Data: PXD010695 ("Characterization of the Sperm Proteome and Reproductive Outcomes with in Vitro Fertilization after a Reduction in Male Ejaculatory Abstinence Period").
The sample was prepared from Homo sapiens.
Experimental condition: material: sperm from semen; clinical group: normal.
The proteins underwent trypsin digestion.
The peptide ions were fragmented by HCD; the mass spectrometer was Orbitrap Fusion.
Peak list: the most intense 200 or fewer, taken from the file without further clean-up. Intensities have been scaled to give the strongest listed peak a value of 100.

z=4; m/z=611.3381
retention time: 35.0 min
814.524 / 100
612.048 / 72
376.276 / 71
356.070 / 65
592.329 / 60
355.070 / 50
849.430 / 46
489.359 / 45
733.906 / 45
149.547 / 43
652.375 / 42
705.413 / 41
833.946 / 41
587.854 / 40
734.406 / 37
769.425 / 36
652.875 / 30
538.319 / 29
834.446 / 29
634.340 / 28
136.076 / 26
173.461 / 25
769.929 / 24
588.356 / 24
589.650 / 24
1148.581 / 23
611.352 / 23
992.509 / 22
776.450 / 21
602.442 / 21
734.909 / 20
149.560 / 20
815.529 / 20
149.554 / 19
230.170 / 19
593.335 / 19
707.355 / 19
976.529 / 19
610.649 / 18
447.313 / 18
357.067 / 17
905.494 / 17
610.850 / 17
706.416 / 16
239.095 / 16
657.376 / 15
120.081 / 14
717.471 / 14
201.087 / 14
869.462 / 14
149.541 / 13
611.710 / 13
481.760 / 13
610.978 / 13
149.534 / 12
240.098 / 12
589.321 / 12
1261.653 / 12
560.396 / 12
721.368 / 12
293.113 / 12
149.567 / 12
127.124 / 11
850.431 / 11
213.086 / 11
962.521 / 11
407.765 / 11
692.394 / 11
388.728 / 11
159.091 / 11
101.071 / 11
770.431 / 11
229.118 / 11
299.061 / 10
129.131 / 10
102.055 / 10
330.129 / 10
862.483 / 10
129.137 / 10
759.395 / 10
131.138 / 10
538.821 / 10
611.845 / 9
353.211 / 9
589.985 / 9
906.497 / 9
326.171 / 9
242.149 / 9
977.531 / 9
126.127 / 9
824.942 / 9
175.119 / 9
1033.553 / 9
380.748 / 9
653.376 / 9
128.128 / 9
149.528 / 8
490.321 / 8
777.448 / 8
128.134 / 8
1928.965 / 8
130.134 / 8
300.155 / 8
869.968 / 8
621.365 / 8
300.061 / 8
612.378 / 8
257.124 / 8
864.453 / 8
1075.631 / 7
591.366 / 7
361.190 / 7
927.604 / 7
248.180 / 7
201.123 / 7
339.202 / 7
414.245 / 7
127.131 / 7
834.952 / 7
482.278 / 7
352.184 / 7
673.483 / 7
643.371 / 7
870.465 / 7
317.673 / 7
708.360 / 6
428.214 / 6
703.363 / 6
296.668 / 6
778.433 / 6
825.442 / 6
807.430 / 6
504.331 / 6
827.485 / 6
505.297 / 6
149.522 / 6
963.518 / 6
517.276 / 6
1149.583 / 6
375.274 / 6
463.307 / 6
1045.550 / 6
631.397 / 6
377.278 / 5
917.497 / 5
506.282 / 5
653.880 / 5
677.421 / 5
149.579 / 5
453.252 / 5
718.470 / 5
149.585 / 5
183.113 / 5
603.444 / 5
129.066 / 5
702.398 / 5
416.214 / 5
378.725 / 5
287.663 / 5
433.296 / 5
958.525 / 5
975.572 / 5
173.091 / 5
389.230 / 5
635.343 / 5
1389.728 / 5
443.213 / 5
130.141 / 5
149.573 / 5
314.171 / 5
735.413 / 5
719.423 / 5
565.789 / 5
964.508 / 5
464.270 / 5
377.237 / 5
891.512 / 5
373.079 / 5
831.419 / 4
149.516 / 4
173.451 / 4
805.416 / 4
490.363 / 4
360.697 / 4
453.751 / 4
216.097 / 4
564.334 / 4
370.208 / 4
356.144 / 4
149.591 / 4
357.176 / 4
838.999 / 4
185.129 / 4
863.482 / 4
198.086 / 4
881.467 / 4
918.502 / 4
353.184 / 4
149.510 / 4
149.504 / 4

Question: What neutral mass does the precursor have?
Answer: 2441.323 Da, where the mass equals 4 times (m/z − 1.00728).

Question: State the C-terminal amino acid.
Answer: The residue is arginine (R).

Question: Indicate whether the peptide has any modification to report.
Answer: Yes, the following: a TMT 6/10/11-plex tag on the N-terminus and a TMT 6/10/11-plex tag on K16.

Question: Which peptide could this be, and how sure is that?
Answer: [+229.1629]-FSQLAEAYEVLSDEVK[+229.1629]R, probability 99%

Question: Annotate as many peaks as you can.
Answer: imm. Q at 101.071, imm. E at 102.055, imm. F at 120.081, tag reporter at 126.127, tag reporter at 127.124, tag reporter at 127.131, tag reporter at 128.128, tag reporter at 128.134, tag reporter at 129.131, tag reporter at 129.137, tag reporter at 130.134, tag reporter at 130.141, tag reporter at 131.138, imm. Y at 136.076, y1 at 175.119, whole tag at 230.170, internal-LAE at 314.171, b1 at 377.237, y4^2 at 380.748, b2 at 464.270, y16^4 at 517.276, y7^2 at 538.319, y7^2+i at 538.821, a3 at 564.334, y8^2 at 587.854, y8^2+i at 588.356, b3 at 592.329, b3+i at 593.335, y9-H2O^2 at 643.371, y9^2 at 652.375, y9^2+i at 652.875, y9^2+2i at 653.376, y9^2+3i at 653.880, a4 at 677.421, b4 at 705.413, b4+i at 706.416, y10^2 at 733.906, y10^2+i at 734.406, y10^2+2i at 734.909, y10^2+3i at 735.413, y11^2 at 769.425, y11^2+i at 769.929, y11^2+2i at 770.431, b5 at 776.450, b5+i at 777.448, y12-H2O^2 at 824.942, y12-H2O^2+i at 825.442, y12^2 at 833.946, y12^2+i at 834.446, y12^2+2i at 834.952, y13^2 at 869.462, y13^2+i at 869.968, y13^2+2i at 870.465, b6 at 905.494, b6+i at 906.497, y14-NH3^2 at 917.497, b7-H2O at 958.525, b7 at 976.529, b7+i at 977.531, y16^2 at 1033.553, y7 at 1075.631